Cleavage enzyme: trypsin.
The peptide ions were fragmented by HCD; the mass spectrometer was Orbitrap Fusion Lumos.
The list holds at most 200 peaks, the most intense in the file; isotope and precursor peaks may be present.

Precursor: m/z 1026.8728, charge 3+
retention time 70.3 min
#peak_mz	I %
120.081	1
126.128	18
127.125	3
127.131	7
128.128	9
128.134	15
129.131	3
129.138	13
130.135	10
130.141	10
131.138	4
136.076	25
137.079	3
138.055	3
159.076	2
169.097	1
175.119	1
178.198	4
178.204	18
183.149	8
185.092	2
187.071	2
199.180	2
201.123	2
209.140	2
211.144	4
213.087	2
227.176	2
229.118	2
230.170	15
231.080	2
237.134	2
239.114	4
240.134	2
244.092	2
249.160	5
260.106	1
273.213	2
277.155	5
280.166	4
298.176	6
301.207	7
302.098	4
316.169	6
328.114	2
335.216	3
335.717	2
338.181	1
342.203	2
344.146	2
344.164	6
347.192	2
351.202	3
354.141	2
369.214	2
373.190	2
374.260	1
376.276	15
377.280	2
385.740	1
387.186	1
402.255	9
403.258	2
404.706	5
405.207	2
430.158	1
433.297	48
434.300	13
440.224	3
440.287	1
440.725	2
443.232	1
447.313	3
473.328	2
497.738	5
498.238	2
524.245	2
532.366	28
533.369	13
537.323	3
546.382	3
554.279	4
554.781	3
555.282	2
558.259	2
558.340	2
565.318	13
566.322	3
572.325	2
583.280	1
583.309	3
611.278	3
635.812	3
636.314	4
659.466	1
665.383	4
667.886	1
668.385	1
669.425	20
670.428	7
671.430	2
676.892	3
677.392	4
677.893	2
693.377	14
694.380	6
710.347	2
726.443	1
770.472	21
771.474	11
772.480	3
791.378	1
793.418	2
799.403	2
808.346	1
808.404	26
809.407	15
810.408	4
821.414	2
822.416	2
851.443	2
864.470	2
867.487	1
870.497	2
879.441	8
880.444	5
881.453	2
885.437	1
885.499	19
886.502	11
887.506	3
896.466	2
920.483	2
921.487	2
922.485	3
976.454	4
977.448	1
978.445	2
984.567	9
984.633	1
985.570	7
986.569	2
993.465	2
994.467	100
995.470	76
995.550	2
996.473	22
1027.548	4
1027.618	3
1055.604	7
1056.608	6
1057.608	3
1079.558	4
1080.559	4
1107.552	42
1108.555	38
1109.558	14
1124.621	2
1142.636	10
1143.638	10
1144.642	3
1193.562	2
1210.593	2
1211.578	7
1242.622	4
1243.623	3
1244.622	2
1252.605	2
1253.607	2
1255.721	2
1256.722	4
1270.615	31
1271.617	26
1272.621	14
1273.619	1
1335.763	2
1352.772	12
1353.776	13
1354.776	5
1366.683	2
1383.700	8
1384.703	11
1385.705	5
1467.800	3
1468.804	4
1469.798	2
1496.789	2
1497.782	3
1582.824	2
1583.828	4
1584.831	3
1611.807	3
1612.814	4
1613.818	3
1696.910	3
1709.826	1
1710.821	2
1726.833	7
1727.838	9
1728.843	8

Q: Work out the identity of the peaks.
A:
376.276 y1 +K[TMT6plex]
433.297 y2 +G
532.366 y3 +V
669.425 y4 +H
335.216 y4²⁺
770.472 y5 +T
385.740 y5²⁺
885.499 y6 +D
984.567 y7 +V
1055.604 y8 +A
1142.636 y9 +S
1255.721 y10 +L
1352.772 y11 +P
676.892 y11²⁺
1467.800 y12 +D
1582.824 y13 +D
301.207 b1 +[TMT6plex]-A
402.255 b2 +T
565.318 b3 +Y
693.377 b4 +Q
808.404 b5 +D
879.441 b6 +A
994.467 b7 +D
1107.552 b8 +I
1270.615 b9 +Y
1383.700 b10 +I
1496.789 b11 +L
1611.807 b12 +D
1726.833 b13 +D
867.487 y6-H2O
1124.621 y9-H2O
667.886 y11-H2O²⁺
791.378 b5-NH3
976.454 b7-H2O
1252.605 b9-H2O
1366.683 b10-NH3
273.213 a1
374.260 a2
537.323 a3
665.383 a4
851.443 a6
1079.558 a8
1242.622 a9
159.076 internal SA
183.149 internal PL-CO
185.092 internal DP-CO
187.071 internal DA
199.180 internal IL-CO
201.123 internal LS
209.140 internal HV-CO
211.144 internal PL
213.087 internal DP
227.176 internal IL
229.118 internal DI
237.134 internal HV
239.114 internal TH
244.092 internal QD
249.160 internal IY-CO
277.155 internal IY
280.166 internal PLS-H2O
298.176 internal PLS
302.098 internal DAD
328.114 internal DDP
338.181 internal THV
342.203 internal ILD
344.146 internal LDD
354.141 internal DTH
369.214 internal PLSA
387.186 internal AVDT
430.158 internal QDAD
583.309 internal PLSAVD
136.076 imm. Y
230.170 whole tag
126.128 reporter
127.125 reporter
127.131 reporter
128.128 reporter
128.134 reporter
129.131 reporter
129.138 reporter
130.135 reporter
130.141 reporter
131.138 reporter
137.079 imm. Y M+1
335.717 y4²⁺ M+1
377.280 y1 M+1
403.258 b2 M+1
434.300 y2 M+1
533.369 y3 M+1
566.322 b3 M+1
668.385 y11-H2O²⁺ M+1
670.428 y4 M+1
671.430 y4 M+2
694.380 b4 M+1
771.474 y5 M+1
772.480 y5 M+2
809.407 b5 M+1
810.408 b5 M+2
880.444 b6 M+1
881.453 b6 M+2
886.502 y6 M+1
887.506 y6 M+2
985.570 y7 M+1
986.569 y7 M+2
995.470 b7 M+1
996.473 b7 M+2
1056.608 y8 M+1
1057.608 y8 M+2
1080.559 a8 M+1
1108.555 b8 M+1
1109.558 b8 M+2
1143.638 y9 M+1
1144.642 y9 M+2
1243.623 a9 M+1
1244.622 a9 M+2
1253.607 b9-H2O M+1
1271.617 b9 M+1
1272.621 b9 M+2
1273.619 b9 M+3
1353.776 y11 M+1
1354.776 y11 M+2
1384.703 b10 M+1
1385.705 b10 M+2
1468.804 y12 M+1
1469.798 y12 M+2
1497.782 b11 M+1
1583.828 y13 M+1
1584.831 y13 M+2
1612.814 b12 M+1
1613.818 b12 M+2
1727.838 b13 M+1
1728.843 b13 M+2

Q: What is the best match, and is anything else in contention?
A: [TMT6plex]-ATYQDADIYILDDPLSAVDTHVGK[TMT6plex] - 0.99

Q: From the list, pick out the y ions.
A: y1, y2, y3, y4, y5, y6, y7, y8, y9, y10, y11, y12 and y13.